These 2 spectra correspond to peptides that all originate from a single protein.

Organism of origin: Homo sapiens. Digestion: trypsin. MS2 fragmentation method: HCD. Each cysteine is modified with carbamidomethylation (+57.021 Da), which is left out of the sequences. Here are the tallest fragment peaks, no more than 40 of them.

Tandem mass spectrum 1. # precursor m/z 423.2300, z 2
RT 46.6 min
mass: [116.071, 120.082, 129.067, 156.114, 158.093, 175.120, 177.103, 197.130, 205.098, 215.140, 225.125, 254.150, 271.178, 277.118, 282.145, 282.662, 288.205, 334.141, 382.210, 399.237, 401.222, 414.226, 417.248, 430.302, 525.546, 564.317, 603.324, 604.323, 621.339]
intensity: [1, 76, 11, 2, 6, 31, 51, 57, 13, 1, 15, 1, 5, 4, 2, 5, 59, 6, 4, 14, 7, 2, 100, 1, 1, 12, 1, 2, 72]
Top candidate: [Gln->pyro-Glu]-QIGFEIR (high, 90%)
Peak identities: 175.12 (y1) | 288.21 (y2) | 417.25 (y3) | 564.32 (y4) | 282.66 (y4²⁺) | 621.34 (y5) | 225.13 (b2) | 282.15 (b3) | 158.09 (y1-NH3) | 271.18 (y2-NH3) | 399.24 (y3-H2O) | 603.32 (y5-H2O) | 197.13 (a2) | 254.15 (a3) | 414.23 (parent-H2O²⁺) | 177.10 (internal GF-CO) | 205.10 (internal GF) | 277.12 (internal FE) | 334.14 (internal GFE) | 120.08 (F immonium)

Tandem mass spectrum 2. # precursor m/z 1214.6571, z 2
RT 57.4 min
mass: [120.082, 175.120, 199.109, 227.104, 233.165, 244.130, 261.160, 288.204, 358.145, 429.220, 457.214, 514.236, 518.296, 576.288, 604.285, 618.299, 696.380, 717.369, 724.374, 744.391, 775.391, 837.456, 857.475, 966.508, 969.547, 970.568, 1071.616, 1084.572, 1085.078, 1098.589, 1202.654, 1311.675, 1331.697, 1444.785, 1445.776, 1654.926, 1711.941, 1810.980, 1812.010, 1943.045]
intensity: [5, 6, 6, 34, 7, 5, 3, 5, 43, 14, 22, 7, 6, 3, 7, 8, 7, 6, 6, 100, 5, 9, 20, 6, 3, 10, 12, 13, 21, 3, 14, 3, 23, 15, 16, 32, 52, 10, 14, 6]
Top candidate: FIPEMVGPILEMTLIPETELR (very high, 99%)
Peak identities: 175.12 (y1) | 288.20 (y2) | 518.30 (y4) | 744.39 (y6) | 857.48 (y7) | 970.57 (y8) | 1071.62 (y9) | 1202.65 (y10) | 1331.70 (y11) | 1444.79 (y12) | 1654.93 (y14) | 1711.94 (y15) | 1810.98 (y16) | 1084.57 (y19²⁺) | 261.16 (b2) | 618.30 (b5) | 717.37 (b6) | 966.51 (b9-H2O) | 233.17 (a2) | 199.11 (internal PE-CO) | 227.10 (internal PE) | 358.15 (internal PEM) | 457.21 (internal PEMV) | 514.24 (internal PEMVG) | 120.08 (F immonium) | 1085.08 (y19²⁺ isotope) | 1445.78 (y12 isotope)

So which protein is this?
Dedicator of cytokinesis protein 1 (DOCK1, Q14185).